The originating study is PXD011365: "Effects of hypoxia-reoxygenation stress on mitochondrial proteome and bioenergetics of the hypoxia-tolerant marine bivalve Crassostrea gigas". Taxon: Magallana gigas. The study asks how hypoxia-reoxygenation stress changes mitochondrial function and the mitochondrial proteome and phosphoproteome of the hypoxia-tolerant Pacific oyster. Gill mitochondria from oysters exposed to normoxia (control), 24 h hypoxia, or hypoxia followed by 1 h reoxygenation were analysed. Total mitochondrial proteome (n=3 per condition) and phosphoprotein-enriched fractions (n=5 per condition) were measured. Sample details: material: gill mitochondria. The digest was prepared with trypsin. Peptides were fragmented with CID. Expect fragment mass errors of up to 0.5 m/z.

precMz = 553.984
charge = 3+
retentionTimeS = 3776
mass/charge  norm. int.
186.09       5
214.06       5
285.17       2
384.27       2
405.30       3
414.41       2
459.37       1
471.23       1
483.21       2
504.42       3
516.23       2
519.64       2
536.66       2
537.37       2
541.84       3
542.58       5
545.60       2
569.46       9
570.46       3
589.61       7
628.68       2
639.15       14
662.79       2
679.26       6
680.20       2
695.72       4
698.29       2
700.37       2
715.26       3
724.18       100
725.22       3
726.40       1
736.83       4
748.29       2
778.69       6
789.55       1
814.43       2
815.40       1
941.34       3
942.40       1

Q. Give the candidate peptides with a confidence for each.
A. NVGLVFLKGDLVETR
Confidence: confident

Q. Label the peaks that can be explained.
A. 186.09: a2, 214.06: b2, 384.27: b4, 405.30: y3, 504.42: y4, 589.61: y10²⁺, 628.68: b12²⁺, 639.15: y11²⁺, 695.72: y12²⁺, 724.18: y13²⁺